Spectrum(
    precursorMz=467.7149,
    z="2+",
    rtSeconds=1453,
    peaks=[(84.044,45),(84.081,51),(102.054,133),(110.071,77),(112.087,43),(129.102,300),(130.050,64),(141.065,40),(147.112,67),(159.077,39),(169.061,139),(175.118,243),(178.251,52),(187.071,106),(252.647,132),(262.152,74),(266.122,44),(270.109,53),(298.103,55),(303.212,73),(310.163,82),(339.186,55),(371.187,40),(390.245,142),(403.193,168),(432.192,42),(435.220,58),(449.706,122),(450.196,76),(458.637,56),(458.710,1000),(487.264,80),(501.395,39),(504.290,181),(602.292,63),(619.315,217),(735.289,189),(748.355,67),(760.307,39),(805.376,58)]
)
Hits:
* EGEDNSKR: 0.99
Monoisotopic mass: 933.4152 Da | Share of listed intensity explained: 69% | Bonds covered: 7 of 7 | Measured neutral mass: 933.415 Da
Matched peaks: y1 at 175.118 | y2 at 303.212 | y3 at 390.245 | y4 at 504.290 | y4++ at 252.647 | y5 at 619.315 | y5++ at 310.163 | y6 at 748.355 | y7 at 805.376 | y7++ at 403.193 | b2 at 187.071 | b7 at 760.307 | y4-NH3 at 487.264 | y5-NH3 at 602.292 | b2-H2O at 169.061 | b3-H2O at 298.103 | a1 at 102.054 | a2 at 159.077 | prec-H2O++ at 458.710 | imm E-H2O at 84.044 | imm K-NH3 at 84.081 | imm R-NH3 at 112.087

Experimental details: The sample: organism: Saccharomyces cerevisiae. Peptides were produced with trypsin as the protease. Fragmentation was done with HCD.